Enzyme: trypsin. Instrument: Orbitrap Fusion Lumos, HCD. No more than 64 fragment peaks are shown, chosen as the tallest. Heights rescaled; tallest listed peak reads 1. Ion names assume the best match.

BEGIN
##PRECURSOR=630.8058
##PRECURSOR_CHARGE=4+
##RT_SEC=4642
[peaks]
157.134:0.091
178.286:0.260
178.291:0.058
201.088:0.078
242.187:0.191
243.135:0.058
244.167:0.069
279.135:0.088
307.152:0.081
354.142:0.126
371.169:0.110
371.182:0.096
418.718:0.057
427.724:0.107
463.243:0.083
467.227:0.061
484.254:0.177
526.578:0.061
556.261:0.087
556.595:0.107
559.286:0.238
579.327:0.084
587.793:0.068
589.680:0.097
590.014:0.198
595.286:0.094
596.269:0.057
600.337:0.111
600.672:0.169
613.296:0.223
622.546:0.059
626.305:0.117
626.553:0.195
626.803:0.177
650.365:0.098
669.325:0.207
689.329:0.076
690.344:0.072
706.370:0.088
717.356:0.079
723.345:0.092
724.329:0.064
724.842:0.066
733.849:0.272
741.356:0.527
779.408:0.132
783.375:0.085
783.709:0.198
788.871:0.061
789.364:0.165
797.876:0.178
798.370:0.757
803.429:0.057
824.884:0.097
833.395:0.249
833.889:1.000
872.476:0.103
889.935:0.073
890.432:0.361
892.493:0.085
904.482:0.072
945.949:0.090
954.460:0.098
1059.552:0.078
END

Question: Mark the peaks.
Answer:
689.329 → y5+
1059.552 → y8+
587.793 → y9++
669.325 → y10++
733.849 → y11++
798.370 → y12++
833.889 → y13++
556.261 → y13+++
890.432 → y14++
954.460 → y15++
717.356 → y17+++
371.169 → b3+
484.254 → b4+
613.296 → b5+
741.356 → b6+
724.842 → y11-H2O++
789.364 → y12-H2O++
824.884 → y13-H2O++
945.949 → y15-NH3++
354.142 → b3-NH3+
467.227 → b4-NH3+
595.286 → b5-H2O+
596.269 → b5-NH3+
723.345 → b6-H2O+
724.329 → b6-NH3+
626.305 → prec-H2O++++
626.553 → prec-NH3++++
201.088 → AE internal
242.187 → LK internal
243.135 → LE internal
556.595 → y13+++ isotope
626.803 → prec-NH3++++ isotope

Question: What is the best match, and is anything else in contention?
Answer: QNQLEQLAEQ[Deamidated]YDELKHEFEK (0.98)

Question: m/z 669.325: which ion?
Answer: The peak at m/z 669.325 comes from y10++, that is, the last 10 residues (YDELKHEFEK), charge 2+.

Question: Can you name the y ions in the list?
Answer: y5, y8, y9, y10, y11, y12, y13, y14, y15 and y17.

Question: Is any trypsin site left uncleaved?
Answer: 1 missed: after K15.